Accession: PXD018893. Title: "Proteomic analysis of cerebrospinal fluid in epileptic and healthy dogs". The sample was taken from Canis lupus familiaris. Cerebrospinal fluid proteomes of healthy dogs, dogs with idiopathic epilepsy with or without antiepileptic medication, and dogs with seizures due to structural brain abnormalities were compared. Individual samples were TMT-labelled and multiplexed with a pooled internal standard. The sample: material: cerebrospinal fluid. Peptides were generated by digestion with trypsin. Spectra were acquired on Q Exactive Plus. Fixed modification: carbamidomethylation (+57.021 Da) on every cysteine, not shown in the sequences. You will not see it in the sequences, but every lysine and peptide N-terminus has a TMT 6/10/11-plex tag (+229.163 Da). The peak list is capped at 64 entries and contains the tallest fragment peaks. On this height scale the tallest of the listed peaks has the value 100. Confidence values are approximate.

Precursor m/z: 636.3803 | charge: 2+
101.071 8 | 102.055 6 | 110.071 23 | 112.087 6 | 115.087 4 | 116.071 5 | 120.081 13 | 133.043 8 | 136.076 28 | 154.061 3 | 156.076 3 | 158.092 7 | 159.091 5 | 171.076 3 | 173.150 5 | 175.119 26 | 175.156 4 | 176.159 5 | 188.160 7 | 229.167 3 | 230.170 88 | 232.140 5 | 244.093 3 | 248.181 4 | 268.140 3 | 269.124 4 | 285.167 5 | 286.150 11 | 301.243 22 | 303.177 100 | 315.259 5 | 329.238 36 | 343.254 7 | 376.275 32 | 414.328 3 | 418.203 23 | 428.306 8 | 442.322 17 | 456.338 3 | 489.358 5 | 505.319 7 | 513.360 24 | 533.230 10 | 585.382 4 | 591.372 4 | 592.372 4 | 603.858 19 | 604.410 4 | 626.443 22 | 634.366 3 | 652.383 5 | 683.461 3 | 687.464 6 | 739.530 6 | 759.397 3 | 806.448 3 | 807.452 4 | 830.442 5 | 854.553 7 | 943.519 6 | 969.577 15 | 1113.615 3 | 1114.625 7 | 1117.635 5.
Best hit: VIALIN(deam)DQR (prob. 0.99)
Modified residues: deamidation on N6
Formula: C53[13C]4H99N14[15N]O17
Monoisotopic mass: 1270.7448 Da
Precursor error: +1.0 ppm
Intensity explained: 62%
Backbone bonds with an ion: 8 of 8
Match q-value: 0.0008
From protein: Amyloid beta precursor like protein 1 (APLP1, A0A8P0SC03)
Protein positions: 521-529
Matched peaks: 101.071 is Q immonium, 112.087 is R-17 immonium, 158.092 is y1-17, 175.119 is y1, 230.170 is intact tag, 244.093 is internal DQ, 285.167 is y2-18, 286.150 is y2-17, 301.243 is a1, 303.177 is y2, 329.238 is b1, 414.328 is a2, 418.203 is y3, 442.322 is b2, 513.360 is b3, 533.230 is y4, 626.443 is b4, 739.530 is b5, 759.397 is y6, 830.442 is y7, 854.553 is b6, 943.519 is y8, 969.577 is b7